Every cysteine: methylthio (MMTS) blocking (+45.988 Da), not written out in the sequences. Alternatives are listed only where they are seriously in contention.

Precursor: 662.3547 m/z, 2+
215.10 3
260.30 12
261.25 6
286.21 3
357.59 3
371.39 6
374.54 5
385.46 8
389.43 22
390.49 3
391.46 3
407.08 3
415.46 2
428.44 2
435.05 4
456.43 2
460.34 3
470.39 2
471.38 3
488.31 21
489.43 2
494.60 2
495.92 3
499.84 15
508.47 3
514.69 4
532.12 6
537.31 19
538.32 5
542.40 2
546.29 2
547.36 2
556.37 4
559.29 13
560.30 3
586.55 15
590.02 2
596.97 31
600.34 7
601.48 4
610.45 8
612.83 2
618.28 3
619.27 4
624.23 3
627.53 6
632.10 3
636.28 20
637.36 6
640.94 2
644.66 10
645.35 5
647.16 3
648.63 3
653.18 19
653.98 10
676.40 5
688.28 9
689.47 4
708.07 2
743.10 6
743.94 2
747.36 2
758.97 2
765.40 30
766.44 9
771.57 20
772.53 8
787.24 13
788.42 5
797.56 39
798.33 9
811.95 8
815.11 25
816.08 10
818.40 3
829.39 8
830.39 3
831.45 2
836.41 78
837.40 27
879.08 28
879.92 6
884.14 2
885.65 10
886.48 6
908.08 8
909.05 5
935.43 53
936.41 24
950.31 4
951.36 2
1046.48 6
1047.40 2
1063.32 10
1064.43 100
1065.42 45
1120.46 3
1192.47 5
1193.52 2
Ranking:
- MKEVAEVYLGGK (prob. 99%)
Calculated mass: 1322.6904 Da; Bonds covered: 10 of 11; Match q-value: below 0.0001; Source protein: Heat shock protein 70 (BEMITA_LOCUS5933, A0A9P0A9T5); Neutral mass: 1322.695 Da; Order not fixed by the main ion series: G11-K12
Annotated peaks: 260.30 -> b2, 488.31 -> b4, 489.43 -> b4+i, 537.31 -> y5, 538.32 -> y5+i, 559.29 -> b5, 560.30 -> b5+i, 596.97 -> y11^2, 619.27 -> y6-NH3, 636.28 -> y6, 637.36 -> y6+i, 653.18 -> precursor-H2O^2, 688.28 -> b6, 689.47 -> b6+i, 747.36 -> y7-H2O, 765.40 -> y7, 766.44 -> y7+i, 787.24 -> b7, 788.42 -> b7+i, 818.40 -> y8-H2O, 836.41 -> y8, 837.40 -> y8+i, 935.43 -> y9, 936.41 -> y9+i, 950.31 -> b8, 951.36 -> b8+i, 1063.32 -> b9, 1064.43 -> y10, 1065.42 -> y10+i, 1120.46 -> b10

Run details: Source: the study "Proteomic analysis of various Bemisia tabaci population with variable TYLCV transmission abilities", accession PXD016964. Organism: Bemisia tabaci. The sample: material: whole adult insects; medium: cotton seedlings. Digest: trypsin. Measurements were performed with LTQ Orbitrap Velos as the instrument. Fragments were measured at unit resolution, so match them within 0.5 m/z.